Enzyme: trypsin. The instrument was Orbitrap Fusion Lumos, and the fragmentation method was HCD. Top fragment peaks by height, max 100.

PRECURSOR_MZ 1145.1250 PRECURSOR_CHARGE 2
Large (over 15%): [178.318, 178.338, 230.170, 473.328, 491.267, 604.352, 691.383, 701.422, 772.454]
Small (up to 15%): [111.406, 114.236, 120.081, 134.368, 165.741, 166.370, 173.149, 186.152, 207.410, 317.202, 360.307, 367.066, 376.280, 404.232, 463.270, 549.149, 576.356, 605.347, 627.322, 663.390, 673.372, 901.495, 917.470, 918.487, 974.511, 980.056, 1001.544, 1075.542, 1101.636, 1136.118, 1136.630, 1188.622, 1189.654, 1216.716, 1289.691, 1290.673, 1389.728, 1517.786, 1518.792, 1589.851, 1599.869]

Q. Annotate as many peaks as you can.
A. 230.170 -> whole tag, 317.202 -> b1, 376.280 -> y1, 404.232 -> b2, 463.270 -> a3, 473.328 -> y2, 491.267 -> b3, 576.356 -> a4, 604.352 -> b4, 663.390 -> a5, 673.372 -> b5-H2O, 691.383 -> b5, 701.422 -> y4, 772.454 -> y5, 901.495 -> y6, 917.470 -> b7, 974.511 -> b8, 1075.542 -> b9, 1101.636 -> y8, 1136.118 -> parent-H2O++, 1136.630 -> parent-NH3++, 1188.622 -> b10, 1289.691 -> b11, 1517.786 -> b13, 1518.792 -> b13 iso1

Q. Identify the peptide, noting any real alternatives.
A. (tmt)-SSSLSPEGTLTVEAPMPK(tmt)
Confidence in the match: 0.99

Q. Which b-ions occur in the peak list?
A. b1, b2, b3, b4, b5, b7, b8, b9, b10, b11 and b13.

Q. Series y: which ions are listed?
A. y1, y2, y4, y5, y6 and y8.

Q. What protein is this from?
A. Heat shock protein beta-1 (HSPB1, P04792), residues 154 to 171.

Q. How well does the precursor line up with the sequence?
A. m/z calculated: 1145.1242. Resulting error: +0.7 ppm.